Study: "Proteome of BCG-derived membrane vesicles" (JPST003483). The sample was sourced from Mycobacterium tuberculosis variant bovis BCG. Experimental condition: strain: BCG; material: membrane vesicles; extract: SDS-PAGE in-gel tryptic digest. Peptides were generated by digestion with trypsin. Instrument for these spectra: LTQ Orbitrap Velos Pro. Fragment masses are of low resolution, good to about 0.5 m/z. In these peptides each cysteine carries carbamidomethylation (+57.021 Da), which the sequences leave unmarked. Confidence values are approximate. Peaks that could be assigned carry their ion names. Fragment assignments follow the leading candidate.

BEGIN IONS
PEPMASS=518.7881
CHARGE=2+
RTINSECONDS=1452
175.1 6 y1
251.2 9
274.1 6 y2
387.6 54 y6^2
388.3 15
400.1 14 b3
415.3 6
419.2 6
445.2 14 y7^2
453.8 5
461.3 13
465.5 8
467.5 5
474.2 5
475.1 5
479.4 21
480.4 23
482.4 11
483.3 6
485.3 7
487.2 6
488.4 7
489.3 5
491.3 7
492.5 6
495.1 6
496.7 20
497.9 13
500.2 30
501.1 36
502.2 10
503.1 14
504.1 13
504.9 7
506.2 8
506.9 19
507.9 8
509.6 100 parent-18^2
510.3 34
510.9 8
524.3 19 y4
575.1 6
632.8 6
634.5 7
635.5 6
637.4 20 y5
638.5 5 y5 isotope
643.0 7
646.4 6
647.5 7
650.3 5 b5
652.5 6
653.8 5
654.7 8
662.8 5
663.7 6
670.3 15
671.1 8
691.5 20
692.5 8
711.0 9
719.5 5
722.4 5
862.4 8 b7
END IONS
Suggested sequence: FDHLHLVR [confident]
Modified residues: none; Calculated monoisotopic mass: 1035.5614 Da; Explained intensity: 32%; Backbone bonds with an ion: 7 of 7; Precursor neutral mass: 1035.562 Da; Residues whose order the peaks leave open: none